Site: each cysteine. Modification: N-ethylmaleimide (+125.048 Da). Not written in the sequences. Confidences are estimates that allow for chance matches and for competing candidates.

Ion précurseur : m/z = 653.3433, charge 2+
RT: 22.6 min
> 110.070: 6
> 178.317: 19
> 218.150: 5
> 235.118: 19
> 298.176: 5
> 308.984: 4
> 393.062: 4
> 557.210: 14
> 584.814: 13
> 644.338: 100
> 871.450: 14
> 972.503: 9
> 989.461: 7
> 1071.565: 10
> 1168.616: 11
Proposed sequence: HPVTPEEGAAVAK
Conf.: high, 99%
Formula: C57H92N16O19
Calculated monoisotopic mass: 1304.6725 Da
Precursor mass error: -0.3 ppm
Bond coverage: 6 of 12
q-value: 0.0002
Neutral mass: 1304.672 Da
Residues the ladder does not order: P5-A10, A12-K13
Peaks accounted for: 218.150 y2 +AK | 871.450 y9 | 972.503 y10 +T | 1071.565 y11 +V | 1168.616 y12 +P | 584.814 y12^2 | 235.118 b2 +HP | 989.461 b10 | 644.338 precursor-H2O^2 | 298.176 PVT internal | 110.070 imm(H)

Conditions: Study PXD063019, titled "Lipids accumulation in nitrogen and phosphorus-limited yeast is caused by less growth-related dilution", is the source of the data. The study covers Yarrowia lipolytica and Rhodotorula toruloides. The sample: strain: IFO0880; material: cells; method: label-free data-dependent acquisition, Orbitrap Fusion Lumos. The digestion used trypsin. Ion dissociation was performed by HCD.